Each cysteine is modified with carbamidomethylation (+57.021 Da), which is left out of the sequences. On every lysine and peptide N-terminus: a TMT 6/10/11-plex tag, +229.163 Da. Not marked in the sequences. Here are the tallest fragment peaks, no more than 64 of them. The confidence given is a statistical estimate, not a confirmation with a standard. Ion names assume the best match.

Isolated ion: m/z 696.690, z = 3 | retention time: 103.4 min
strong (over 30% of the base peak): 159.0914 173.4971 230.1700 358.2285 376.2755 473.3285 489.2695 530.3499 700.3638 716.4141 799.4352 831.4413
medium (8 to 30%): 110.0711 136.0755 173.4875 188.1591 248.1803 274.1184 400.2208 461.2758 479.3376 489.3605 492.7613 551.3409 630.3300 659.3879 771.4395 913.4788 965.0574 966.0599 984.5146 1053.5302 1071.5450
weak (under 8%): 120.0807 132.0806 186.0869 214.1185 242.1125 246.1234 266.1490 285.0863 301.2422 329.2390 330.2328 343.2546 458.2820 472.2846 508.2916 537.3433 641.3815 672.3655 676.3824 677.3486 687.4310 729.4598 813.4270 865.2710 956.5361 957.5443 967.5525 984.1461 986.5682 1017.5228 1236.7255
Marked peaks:
m/z 376.2755: y1 +K
m/z 473.3285: y2 +P
m/z 530.3499: y3 +G
m/z 659.3879: y4 +E
m/z 716.4141: y5 +G
m/z 831.4413: y6 +D
m/z 1017.5228: y7 +W
m/z 358.2285: b1 +Q
m/z 489.2695: b2 +M
m/z 700.3638: b4 +PN
m/z 799.4352: b5 +V
m/z 913.4788: b6 +N
m/z 984.5146: b7 +A
m/z 1071.5450: b8 +S
m/z 641.3815: y4-H2O
m/z 813.4270: y6-H2O
m/z 1053.5302: b8-H2O
m/z 330.2328: a1
m/z 461.2758: a2
m/z 672.3655: a4
m/z 771.4395: a5
m/z 186.0869: int. NA
m/z 214.1185: int. NV
m/z 246.1234: int. SW-CO
m/z 274.1184: int. SW
m/z 159.0914: immonium W
m/z 230.1700: cleaved tag
Best candidate: QMPNVNASWDGEGPK
Probability correct: 99%
PTMs: only the fixed ones; Molecular formula: C85[13C]8H144N22[15N]2O28S; Share of listed intensity explained: 68%; Backbone bonds with an ion: 13 of 14; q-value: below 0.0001; Residues the ladder does not order: P3-N4

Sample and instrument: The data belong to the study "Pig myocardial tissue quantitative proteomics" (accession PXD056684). Sample species: Sus scrofa domesticus. The sample: strain: Large White; material: myocardial tissue. Digested with trypsin. Fragment spectra were generated by HCD and measured on Orbitrap Fusion.